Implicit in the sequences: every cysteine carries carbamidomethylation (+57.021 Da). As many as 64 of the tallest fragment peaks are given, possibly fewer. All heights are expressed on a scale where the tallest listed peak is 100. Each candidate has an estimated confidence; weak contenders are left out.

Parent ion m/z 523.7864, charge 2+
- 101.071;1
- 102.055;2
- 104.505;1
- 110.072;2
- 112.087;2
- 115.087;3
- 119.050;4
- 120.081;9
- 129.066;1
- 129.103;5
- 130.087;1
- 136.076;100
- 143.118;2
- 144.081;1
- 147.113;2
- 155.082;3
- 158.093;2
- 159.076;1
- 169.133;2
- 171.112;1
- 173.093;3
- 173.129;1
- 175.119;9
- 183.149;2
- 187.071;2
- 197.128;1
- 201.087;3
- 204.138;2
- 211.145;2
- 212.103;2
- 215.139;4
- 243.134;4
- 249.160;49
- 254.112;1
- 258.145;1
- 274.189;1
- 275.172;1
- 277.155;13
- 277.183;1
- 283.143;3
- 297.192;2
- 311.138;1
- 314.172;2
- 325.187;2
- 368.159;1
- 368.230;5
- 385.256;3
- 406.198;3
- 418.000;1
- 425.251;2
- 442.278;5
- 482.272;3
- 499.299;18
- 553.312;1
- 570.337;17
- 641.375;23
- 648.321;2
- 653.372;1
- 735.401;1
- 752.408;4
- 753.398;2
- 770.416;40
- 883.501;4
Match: YLEAAGGPLR
Confidence: near certain, 99%
Could also be: none
Modified residues: none
Molecular formula: C47H75N13O14
Theoretical neutral mass: 1045.5556 Da
Share of listed intensity explained: 85%
Source protein: Glutathione hydrolase proenzyme (ggt_1, A0ABR4RG73)
Location: 224-233
Taxon: Bordetella bronchiseptica
Precursor neutral mass: 1045.558 Da
Assignments: 101.07 -> int(AG-CO), 102.06 -> immonium E, 112.09 -> immonium R-NH3, 129.07 -> int(AG), 136.08 -> immonium Y, 155.08 -> int(GP), 158.09 -> y1-NH3, 173.09 -> int(EA-CO), 175.12 -> y1, 183.15 -> int(PL-CO), 201.09 -> int(EA), 211.15 -> int(PL), 212.10 -> int(GGP), 215.14 -> int(LE-CO), 243.13 -> int(LE), 249.16 -> a2, 277.16 -> b2, 283.14 -> int(AGGP), 314.17 -> int(LEA), 325.19 -> int(GGPL), 368.23 -> y3-NH3, 385.26 -> y3, 406.20 -> b3, 425.25 -> y4-NH3, 442.28 -> y4, 482.27 -> y5-NH3, 499.30 -> y5, 553.31 -> y6-NH3, 570.34 -> y6, 641.38 -> y7, 752.41 -> y8-H2O, 770.42 -> y8, 883.50 -> y9

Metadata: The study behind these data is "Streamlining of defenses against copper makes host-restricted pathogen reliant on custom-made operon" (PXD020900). The sample was taken from Bordetella bronchiseptica. Proteins were cut into peptides with trypsin. Measured on Q Exactive.